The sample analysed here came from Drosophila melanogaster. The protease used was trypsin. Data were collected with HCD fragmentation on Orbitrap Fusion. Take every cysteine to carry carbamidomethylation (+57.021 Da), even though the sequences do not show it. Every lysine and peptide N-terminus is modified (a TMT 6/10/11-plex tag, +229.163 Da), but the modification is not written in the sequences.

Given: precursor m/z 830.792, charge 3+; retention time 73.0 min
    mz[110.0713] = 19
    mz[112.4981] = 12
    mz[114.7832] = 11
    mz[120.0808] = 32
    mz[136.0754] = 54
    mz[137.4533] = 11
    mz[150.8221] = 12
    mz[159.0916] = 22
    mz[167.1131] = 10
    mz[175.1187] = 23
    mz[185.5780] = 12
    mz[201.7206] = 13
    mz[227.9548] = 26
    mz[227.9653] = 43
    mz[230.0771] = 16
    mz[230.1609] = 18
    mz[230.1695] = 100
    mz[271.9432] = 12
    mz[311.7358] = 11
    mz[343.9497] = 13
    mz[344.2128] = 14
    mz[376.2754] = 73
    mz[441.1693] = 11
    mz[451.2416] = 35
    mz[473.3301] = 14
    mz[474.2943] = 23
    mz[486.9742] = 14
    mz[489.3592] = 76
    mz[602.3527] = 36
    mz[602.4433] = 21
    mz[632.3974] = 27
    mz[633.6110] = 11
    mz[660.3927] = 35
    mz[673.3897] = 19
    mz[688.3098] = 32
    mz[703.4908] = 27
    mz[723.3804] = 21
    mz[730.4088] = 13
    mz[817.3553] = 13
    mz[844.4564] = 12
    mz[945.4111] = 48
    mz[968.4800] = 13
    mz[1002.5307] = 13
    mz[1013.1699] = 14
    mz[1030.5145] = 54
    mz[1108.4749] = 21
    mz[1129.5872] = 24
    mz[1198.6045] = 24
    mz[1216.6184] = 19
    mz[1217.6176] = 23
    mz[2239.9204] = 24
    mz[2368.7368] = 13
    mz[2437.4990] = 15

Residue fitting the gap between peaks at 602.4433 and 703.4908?
The gap equals 101.0475 and corresponds to threonine (T), which has a residue mass of 101.0477.

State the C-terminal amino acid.
Lysine, K.

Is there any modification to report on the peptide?
Modifications to report: none.

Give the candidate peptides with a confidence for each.
MIQAGNGEVSITNDGATILK
Estimated probability: 99%

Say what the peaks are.
- 230.1695: tag ion
- 376.2754: y1
- 474.2943: b2
- 489.3592: y2
- 602.3527: b3
- 602.4433: y3
- 673.3897: b4
- 703.4908: y4
- 730.4088: b5
- 844.4564: b6
- 1030.5145: b8
- 1129.5872: b9
- 1198.6045: b10-H2O
- 1216.6184: b10
- 1217.6176: b10 M+1

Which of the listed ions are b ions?
b2, b3, b4, b5, b6, b8, b9 and b10.

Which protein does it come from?
T-complex protein 1 subunit delta (CCT4, Q9VK69), residues 53 to 72.

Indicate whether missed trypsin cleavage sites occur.
None were missed.